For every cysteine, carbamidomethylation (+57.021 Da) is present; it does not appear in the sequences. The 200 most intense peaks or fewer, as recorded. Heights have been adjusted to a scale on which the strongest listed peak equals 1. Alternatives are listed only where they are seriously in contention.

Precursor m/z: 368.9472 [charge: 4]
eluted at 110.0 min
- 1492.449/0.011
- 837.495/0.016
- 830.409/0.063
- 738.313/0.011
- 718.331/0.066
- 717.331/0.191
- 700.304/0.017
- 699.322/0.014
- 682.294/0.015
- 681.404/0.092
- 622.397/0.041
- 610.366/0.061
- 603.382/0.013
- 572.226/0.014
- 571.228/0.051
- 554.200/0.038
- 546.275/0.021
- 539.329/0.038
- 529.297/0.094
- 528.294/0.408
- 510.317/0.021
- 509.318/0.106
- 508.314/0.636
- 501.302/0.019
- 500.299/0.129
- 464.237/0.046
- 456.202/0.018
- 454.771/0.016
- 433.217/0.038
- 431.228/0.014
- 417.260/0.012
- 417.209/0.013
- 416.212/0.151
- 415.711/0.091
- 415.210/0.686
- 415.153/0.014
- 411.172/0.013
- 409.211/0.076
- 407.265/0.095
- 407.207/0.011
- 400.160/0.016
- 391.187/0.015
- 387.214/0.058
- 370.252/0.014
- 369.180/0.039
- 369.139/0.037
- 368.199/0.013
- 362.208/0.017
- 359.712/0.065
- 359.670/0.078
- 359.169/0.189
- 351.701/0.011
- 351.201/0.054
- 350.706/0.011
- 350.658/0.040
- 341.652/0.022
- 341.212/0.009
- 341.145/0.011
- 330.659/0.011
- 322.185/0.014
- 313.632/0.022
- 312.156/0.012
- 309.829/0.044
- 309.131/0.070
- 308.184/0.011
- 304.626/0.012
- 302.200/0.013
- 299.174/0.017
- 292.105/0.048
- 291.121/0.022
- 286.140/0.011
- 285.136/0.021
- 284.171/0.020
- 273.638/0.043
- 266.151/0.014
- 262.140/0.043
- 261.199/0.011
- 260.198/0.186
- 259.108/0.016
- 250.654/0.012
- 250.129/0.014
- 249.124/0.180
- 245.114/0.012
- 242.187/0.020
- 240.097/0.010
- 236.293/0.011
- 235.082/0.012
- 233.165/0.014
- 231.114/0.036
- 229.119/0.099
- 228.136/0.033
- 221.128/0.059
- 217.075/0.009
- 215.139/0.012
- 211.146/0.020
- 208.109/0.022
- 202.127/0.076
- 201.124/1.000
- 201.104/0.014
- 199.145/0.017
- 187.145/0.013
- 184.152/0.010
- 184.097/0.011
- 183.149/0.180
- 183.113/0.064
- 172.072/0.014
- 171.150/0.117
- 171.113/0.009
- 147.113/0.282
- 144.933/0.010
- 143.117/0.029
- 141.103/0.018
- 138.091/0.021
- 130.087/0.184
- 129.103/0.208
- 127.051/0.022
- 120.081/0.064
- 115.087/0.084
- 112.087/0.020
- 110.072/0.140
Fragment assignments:
* 415.21 = b3-H2O
* 528.29 = b4-H2O
* 147.11 = y1
* 129.10 = y1-H2O
* 717.33 = y6
* 359.17 = y6++
* 130.09 = y1-NH3
* 249.12 = a2
* 183.15 = LP-CO internal
* 416.21 = b3-H2O isotope
* 110.07 = H immonium
* 529.30 = b4-H2O isotope
* 359.67 = y6++ isotope
* 409.21 = y3
* 309.13 = GNH internal
* 718.33 = y6 isotope
* 120.08 = F immonium
* 830.41 = y7
* 464.24 = y8++
* 309.83 = y8+++
* 262.14 = y2
* 273.64 = y4++
* 350.66 = y6-NH3++
* 433.22 = b3
* 143.12 = IG-CO internal
* 208.11 = b3-H2O++
* 546.28 = y4
* 285.14 = HF internal
* 112.09 = R-NH3 immonium
* 211.15 = LP internal
* 456.20 = GNHF internal
* 700.30 = y6-NH3
* 259.11 = b2-H2O
* 400.16 = HFD internal
* 172.07 = GN internal
* 699.32 = y6-H2O
* 322.19 = b5++
* 250.13 = a2 isotope
* 417.26 = FRL internal
* 245.11 = y2-NH3
* 330.66 = y5++
* 184.15 = LP-CO internal isotope
* 171.11 = IG internal
Peptide matches:
* EFRLPIGNHFDK, 99%
PTMs: none
Monoisotopic mass: 1471.7572 Da
Share of listed intensity explained: 48%
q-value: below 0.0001
Protein's organism: Mus musculus
Neutral mass: 1471.760 Da
Order taken from the database: E1-R3

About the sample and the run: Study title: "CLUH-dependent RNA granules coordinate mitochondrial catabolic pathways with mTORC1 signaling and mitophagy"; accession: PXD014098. Biological source: Mus musculus. Conditions of this sample: material: primary hepatocytes; genotype: liver-specific Cluh knockout. Proteolytic enzyme: trypsin. Tandem mass spectra were obtained on Q Exactive by means of HCD fragmentation.